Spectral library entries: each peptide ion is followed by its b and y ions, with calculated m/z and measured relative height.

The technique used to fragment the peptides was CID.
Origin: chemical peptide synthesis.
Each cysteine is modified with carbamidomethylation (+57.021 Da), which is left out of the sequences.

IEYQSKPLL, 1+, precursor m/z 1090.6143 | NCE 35
342.239 / 9 <y3>, 406.197 / 18 <b3>, 470.334 / 17 <y4>, 534.256 / 46 <b4>, 557.366 / 27 <y5>, 621.288 / 100 <b5>
685.424 / 5 <y6>, 749.383 / 95 <b6>, 846.436 / 17 <b7>, 848.488 / 97 <y7>, 959.520 / 60 <b8>, 977.530 / 10 <y8>

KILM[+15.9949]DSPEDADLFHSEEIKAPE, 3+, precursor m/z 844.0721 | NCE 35
242.186 / 1 <b2>, 245.113 / 13 <y2>, 279.168 / 1 <y5++>, 316.150 / 9 <y3>, 355.270 / 1 <b3>, 401.212 / 1 <b7++>
408.211 / 1 <y7++>, 444.245 / 7 <y4>, 502.306 / 2 <b4>, 520.256 / 8 <y9++>, 523.247 / 1 <b9++>, 557.329 / 7 <y5>
558.766 / 2 <b10++>, 593.791 / 2 <y10++>, 616.279 / 2 <b11++>, 617.333 / 11 <b5>, 650.333 / 7 <y11++>, 672.821 / 1 <b12++>
686.372 / 5 <y6>, 704.365 / 4 <b6>, 707.846 / 2 <y12++>, 743.365 / 12 <y13++>, 746.355 / 2 <b13++>, 800.878 / 8 <y14++>
801.417 / 8 <b7>, 814.885 / 8 <b14++>, 815.415 / 15 <y7>, 858.401 / 6 <b15++>, 865.399 / 1 <y15++>, 902.447 / 9 <y8>
913.926 / 10 <y16++>, 922.922 / 3 <b16++>, 930.460 / 5 <b8>, 957.442 / 12 <y17++>, 987.443 / 30 <b17++>, 1014.955 / 7 <y18++>
1039.505 / 9 <y9>, 1043.985 / 53 <b18++>, 1045.487 / 31 <b9>, 1088.473 / 6 <y19++>, 1108.033 / 54 <b19++>, 1116.524 / 4 <b10>
1143.552 / 100 <b20++>, 1186.574 / 3 <y10>, 1192.078 / 2 <b21++>, 1201.557 / 21 <y21++>, 1231.551 / 11 <b11>, 1299.658 / 1 <y11>
1344.635 / 5 <b12>, 1414.685 / 1 <y12>, 1485.722 / 1 <y13>, 1491.704 / 5 <b13>, 1600.749 / 1 <y14>, 1628.762 / 1 <b14>
1715.795 / 1 <b15>, 1729.792 / 1 <y15>, 1826.844 / 1 <y16>, 1913.876 / 1 <y17>, 1973.880 / 1 <b17>

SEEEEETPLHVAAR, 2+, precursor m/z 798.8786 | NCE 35
246.156 / 2 <y2>, 317.193 / 12 <y3>, 346.124 / 5 <b3>, 382.232 / 1 <y7++>, 416.262 / 14 <y4>, 432.756 / 1 <y8++>
475.167 / 5 <b4>, 497.277 / 1 <y9++>, 553.320 / 18 <y5>, 561.799 / 4 <y10++>, 604.210 / 4 <b5>, 626.320 / 8 <y11++>
640.786 / 1 <b11++>, 666.405 / 4 <y6>, 676.304 / 1 <b12++>, 690.841 / 21 <y12++>, 711.823 / 2 <b13++>, 733.252 / 6 <b6>
755.363 / 6 <y13++>, 763.457 / 100 <y7>, 834.300 / 7 <b7>, 864.505 / 46 <y8>, 931.353 / 1 <b8>, 993.548 / 29 <y9>
1044.437 / 5 <b9>, 1122.590 / 18 <y10>, 1181.496 / 11 <b10>, 1251.633 / 4 <y11>, 1280.564 / 17 <b11>, 1351.601 / 4 <b12>
1380.675 / 1 <y12>, 1422.638 / 6 <b13>

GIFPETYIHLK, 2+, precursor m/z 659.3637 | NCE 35
260.197 / 1 <y2>, 318.181 / 5 <b3>, 337.205 / 1 <y5++>, 397.256 / 3 <y3>, 415.234 / 1 <b4>, 452.250 / 1 <y7++>
500.777 / 90 <y8++>, 510.340 / 3 <y4>, 529.769 / 1 <b9++>, 544.277 / 1 <b5>, 574.311 / 100 <y9++>, 586.311 / 1 <b10++>
630.853 / 1 <y10++>, 645.324 / 1 <b6>, 673.403 / 3 <y5>, 774.451 / 7 <y6>, 808.388 / 1 <b7>, 903.493 / 5 <y7>
921.472 / 2 <b8>, 1000.546 / 58 <y8>, 1058.531 / 2 <b9>, 1147.615 / 4 <y9>, 1171.615 / 2 <b10>

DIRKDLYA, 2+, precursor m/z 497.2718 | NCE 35
229.118 / 2 <b2>, 253.118 / 8 <y2>, 257.161 / 1 <b4++>, 314.674 / 1 <b5++>, 366.202 / 1 <y3>, 371.216 / 2 <b6++>
383.216 / 2 <y6++>, 385.219 / 2 <b3>, 439.758 / 100 <y7++>, 452.748 / 33 <b7++>, 481.229 / 1 <y4>, 513.314 / 4 <b4>
609.324 / 1 <y5>, 628.341 / 9 <b5>, 741.425 / 12 <b6>, 765.425 / 1 <y6>, 904.489 / 1 <b7>

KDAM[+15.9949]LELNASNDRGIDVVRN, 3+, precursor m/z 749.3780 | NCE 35
244.129 / 5 <b2>, 244.153 / 5 <y4++>, 288.147 / 1 <b5++>, 289.162 / 2 <y2>, 315.166 / 3 <b3>, 352.668 / 1 <b6++>
358.208 / 1 <y6++>, 388.230 / 2 <y3>, 409.210 / 1 <b7++>, 462.202 / 3 <b4>, 464.770 / 39 <y8++>, 466.231 / 3 <b8++>
487.299 / 56 <y4>, 522.283 / 5 <y9++>, 545.266 / 2 <b10++>, 575.286 / 6 <b5>, 579.305 / 4 <y10++>, 602.287 / 10 <b11++>
602.326 / 10 <y5>, 622.821 / 11 <y11++>, 658.339 / 22 <y12++>, 659.801 / 6 <b12++>, 704.328 / 19 <b6>, 715.361 / 24 <y13++>
715.410 / 24 <y6>, 737.851 / 94 <b13++>, 766.362 / 3 <b14++>, 771.903 / 29 <y14++>, 772.431 / 34 <y7>, 817.412 / 6 <b7>
822.904 / 6 <b15++>, 836.424 / 54 <y15++>, 880.418 / 100 <b16++>, 892.966 / 62 <y16++>, 928.532 / 9 <y8>, 929.952 / 10 <b17++>
931.455 / 6 <b8>, 966.484 / 19 <y17++>, 979.486 / 7 <b18++>, 1002.002 / 53 <y18++>, 1002.492 / 53 <b9>, 1043.559 / 2 <y9>
1057.537 / 16 <b19++>, 1059.516 / 92 <y19++>, 1089.525 / 1 <b10>, 1157.602 / 1 <y10>, 1203.567 / 1 <b11>, 1315.671 / 1 <y12>
1318.594 / 9 <b12>, 1429.714 / 1 <y13>, 1531.717 / 1 <b14>, 1644.801 / 1 <b15>

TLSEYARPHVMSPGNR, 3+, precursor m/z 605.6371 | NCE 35
175.119 / 1 <y1>, 215.139 / 3 <b2>, 222.122 / 1 <y4++>, 265.638 / 1 <y5++>, 289.162 / 1 <y2>, 302.171 / 1 <b3>
331.158 / 1 <y6++>, 346.183 / 1 <y3>, 380.692 / 1 <y7++>, 411.211 / 1 <b7++>, 431.214 / 1 <b4>, 443.236 / 2 <y4>
449.222 / 1 <y8++>, 459.738 / 1 <b8++>, 497.748 / 3 <y9++>, 528.267 / 10 <b9++>, 530.268 / 4 <y5>, 577.801 / 3 <b10++>
594.277 / 2 <b5>, 643.322 / 2 <b11++>, 661.309 / 5 <y6>, 665.314 / 1 <b6>, 686.838 / 2 <b12++>, 692.849 / 14 <y12++>
735.364 / 1 <b13++>, 760.377 / 2 <y7>, 800.886 / 100 <y14++>, 820.896 / 1 <b15++>, 821.415 / 2 <b7>, 897.436 / 1 <y8>
918.468 / 1 <b8>, 994.489 / 1 <y9>, 1055.527 / 1 <b9>, 1154.595 / 1 <b10>, 1285.636 / 1 <b11>

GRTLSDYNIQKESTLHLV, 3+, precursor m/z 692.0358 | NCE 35
214.130 / 1 <b2>, 231.170 / 3 <y2>, 241.160 / 1 <y4++>, 258.150 / 1 <b5++>, 315.178 / 1 <b3>, 335.200 / 1 <y6++>
368.229 / 9 <y3>, 397.196 / 2 <b7++>, 428.262 / 5 <b4>, 454.217 / 7 <b8++>, 463.769 / 3 <y8++>, 481.313 / 3 <y4>
510.759 / 13 <b9++>, 515.294 / 5 <b5>, 527.798 / 5 <y9++>, 574.788 / 4 <b10++>, 582.361 / 6 <y5>, 584.340 / 10 <y10++>
630.321 / 46 <b6>, 638.836 / 7 <b11++>, 641.362 / 8 <y11++>, 669.393 / 33 <y6>, 703.357 / 10 <b12++>, 722.893 / 39 <y12++>
746.873 / 9 <b13++>, 780.407 / 7 <y13++>, 793.384 / 14 <b7>, 797.397 / 13 <b14++>, 798.436 / 22 <y7>, 853.939 / 100 <b15++>
880.465 / 7 <y15++>, 907.427 / 34 <b8>, 922.469 / 78 <b16++>, 926.531 / 21 <y8>, 979.010 / 2 <b17++>, 1020.511 / 27 <b9>
1054.589 / 9 <y9>, 1148.569 / 24 <b10>, 1167.673 / 2 <y10>, 1276.664 / 1 <b11>, 1281.716 / 1 <y11>, 1405.707 / 1 <b12>

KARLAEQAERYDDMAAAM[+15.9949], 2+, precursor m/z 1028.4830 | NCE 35
308.127 / 1 <y3>, 356.240 / 1 <b3>, 469.325 / 1 <b4>, 499.275 / 1 <b9++>, 510.205 / 1 <y5>, 530.215 / 1 <y9++>
540.362 / 1 <b5>, 577.325 / 2 <b10++>, 625.232 / 3 <y6>, 630.255 / 1 <y11++>, 658.857 / 2 <b11++>, 669.404 / 12 <b6>
694.284 / 1 <y12++>, 716.371 / 62 <b12++>, 740.259 / 1 <y7>, 773.884 / 100 <b13++>, 797.463 / 2 <b7>, 839.404 / 4 <b14++>
868.500 / 1 <b8>, 874.923 / 5 <b15++>, 903.322 / 1 <y8>, 910.441 / 7 <b16++>, 928.917 / 6 <y16++>, 945.960 / 28 <b17++>
964.435 / 31 <y17++>, 1059.423 / 4 <y9>, 1153.644 / 1 <b10>, 1188.466 / 1 <y10>, 1259.503 / 1 <y11>, 1316.707 / 1 <b11>
1387.562 / 4 <y12>, 1431.734 / 6 <b12>, 1516.604 / 1 <y13>, 1546.761 / 5 <b13>, 1587.641 / 1 <y14>, 1677.801 / 1 <b14>
1700.725 / 1 <y15>, 1890.913 / 1 <b17>

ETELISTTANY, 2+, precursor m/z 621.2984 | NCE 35
182.081 / 15 <y1>, 231.098 / 1 <b2>, 296.124 / 6 <y2>, 360.140 / 1 <b3>, 367.161 / 3 <y3>, 468.209 / 8 <y4>
473.224 / 9 <b4>, 569.257 / 17 <y5>, 586.308 / 91 <b5>, 656.289 / 100 <y6>, 673.340 / 9 <b6>, 769.373 / 5 <y7>
774.388 / 5 <b7>, 875.436 / 3 <b8>, 882.457 / 1 <y8>, 946.473 / 4 <b9>, 1011.499 / 1 <y9>, 1060.516 / 12 <b10>
1112.547 / 1 <y10>

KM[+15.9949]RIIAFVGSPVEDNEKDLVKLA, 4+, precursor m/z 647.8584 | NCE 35
203.139 / 7 <y2>, 220.140 / 1 <b5+++>, 243.820 / 1 <b6+++>, 262.841 / 1 <y7+++>, 272.197 / 1 <y5++>, 273.165 / 2 <b4++>
276.138 / 1 <b2>, 292.842 / 1 <b7+++>, 305.855 / 4 <y8+++>, 329.707 / 4 <b5++>, 329.710 / 4 <y6++>, 331.234 / 12 <y3>
343.869 / 1 <y9+++>, 344.872 / 1 <b9+++>, 365.226 / 6 <b6++>, 373.883 / 2 <b10+++>, 382.212 / 2 <y10+++>, 393.758 / 5 <y7++>
425.226 / 6 <y11+++>, 430.302 / 8 <y4>, 432.239 / 3 <b3>, 438.760 / 19 <b7++>, 439.257 / 19 <b12+++>, 458.249 / 2 <y12+++>
458.279 / 2 <y8++>, 482.271 / 2 <b13+++>, 488.294 / 52 <b8++>, 490.600 / 14 <y13+++>, 515.301 / 27 <y9++>, 516.805 / 13 <b9++>
519.610 / 13 <y14+++>, 538.618 / 6 <y15+++>, 543.386 / 7 <y5>, 545.323 / 3 <b4>, 558.628 / 3 <b15+++>, 560.321 / 45 <b10++>
571.640 / 2 <y16+++>, 572.814 / 12 <y10++>, 601.642 / 10 <b16+++>, 608.847 / 6 <b11++>, 620.663 / 12 <y17+++>, 637.335 / 6 <y11++>
658.381 / 32 <b12++>, 658.407 / 32 <b5>, 658.413 / 32 <y6>, 682.037 / 3 <y19+++>, 682.682 / 19 <b18+++>, 686.870 / 7 <y12++>
719.732 / 1 <y20+++>, 720.377 / 20 <b19+++>, 722.903 / 13 <b13++>, 729.444 / 7 <b6>, 735.396 / 56 <y13++>, 753.400 / 38 <b20+++>
771.765 / 4 <y21+++>, 778.912 / 21 <y14++>, 780.416 / 15 <b14++>, 786.508 / 8 <y7>, 796.098 / 39 <b21+++>, 807.423 / 100 <y15++>
820.777 / 15 <y22+++>, 833.793 / 3 <b22+++>, 837.438 / 6 <b15++>, 856.957 / 21 <y16++>, 876.512 / 9 <b7>, 901.959 / 10 <b16++>
915.551 / 2 <y8>, 930.491 / 11 <y17++>, 966.006 / 6 <b17++>, 966.010 / 6 <y18++>, 975.581 / 6 <b8>, 1022.552 / 1 <y19++>
1023.520 / 4 <b18++>, 1029.594 / 9 <y9>, 1032.602 / 3 <b9>, 1080.062 / 17 <b19++>, 1119.634 / 4 <b10>, 1129.596 / 49 <b20++>
1144.621 / 2 <y10>, 1193.644 / 1 <b21++>, 1216.687 / 1 <b11>, 1273.663 / 1 <y11>, 1315.755 / 1 <b12>, 1372.732 / 1 <y12>
1444.798 / 1 <b13>, 1469.785 / 1 <y13>, 1559.825 / 1 <b14>

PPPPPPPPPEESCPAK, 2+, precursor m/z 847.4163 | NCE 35
292.166 / 1 <b3>, 315.203 / 1 <y3>, 389.218 / 1 <b4>, 459.205 / 1 <y8++>, 475.233 / 1 <y4>, 486.271 / 1 <b5>
507.732 / 3 <y9++>, 556.258 / 21 <y10++>, 562.265 / 2 <y5>, 583.324 / 1 <b6>, 604.784 / 7 <y11++>, 653.311 / 100 <y12++>
680.377 / 1 <b7>, 691.308 / 1 <y6>, 701.837 / 17 <y13++>, 777.429 / 1 <b8>, 798.890 / 12 <y15++>, 820.351 / 1 <y7>
917.403 / 1 <y8>, 1003.525 / 1 <b10>, 1014.456 / 1 <y9>, 1111.509 / 4 <y10>, 1132.567 / 1 <b11>, 1208.562 / 3 <y11>
1219.599 / 1 <b12>, 1305.614 / 7 <y12>, 1379.630 / 1 <b13>, 1402.667 / 2 <y13>, 1499.720 / 2 <y14>, 1547.720 / 1 <b15>

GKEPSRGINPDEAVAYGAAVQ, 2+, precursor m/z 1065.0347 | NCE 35
315.166 / 1 <b3>, 317.182 / 1 <y3>, 388.219 / 1 <y4>, 412.219 / 1 <b4>, 445.241 / 1 <y5>, 499.251 / 1 <b5>
576.294 / 1 <b11++>, 608.304 / 3 <y6>, 655.352 / 1 <b6>, 676.334 / 1 <b13++>, 679.341 / 2 <y7>, 712.374 / 1 <b7>
725.868 / 1 <b14++>, 761.386 / 4 <b15++>, 778.409 / 1 <y8>, 815.913 / 1 <y16++>, 825.458 / 9 <b8>, 842.918 / 10 <b16++>
849.446 / 1 <y9>, 859.429 / 1 <y17++>, 871.429 / 4 <b17++>, 906.947 / 26 <b18++>, 907.955 / 8 <y18++>, 939.501 / 15 <b9>
942.466 / 50 <b19++>, 972.477 / 2 <y19++>, 978.489 / 1 <y10>, 992.000 / 100 <b20++>, 1036.524 / 2 <y20++>, 1036.553 / 2 <b10>
1093.516 / 1 <y11>, 1151.580 / 16 <b11>, 1190.569 / 3 <y12>, 1280.623 / 8 <b12>, 1304.612 / 1 <y13>, 1351.660 / 6 <b13>
1417.696 / 1 <y14>, 1450.729 / 20 <b14>, 1474.717 / 1 <y15>, 1521.766 / 16 <b15>, 1630.818 / 1 <y16>, 1684.829 / 8 <b16>
1717.850 / 1 <y17>, 1741.850 / 1 <b17>, 1812.887 / 1 <b18>, 1814.903 / 1 <y18>, 1883.925 / 1 <b19>, 1943.946 / 1 <y19>
1982.993 / 1 <b20>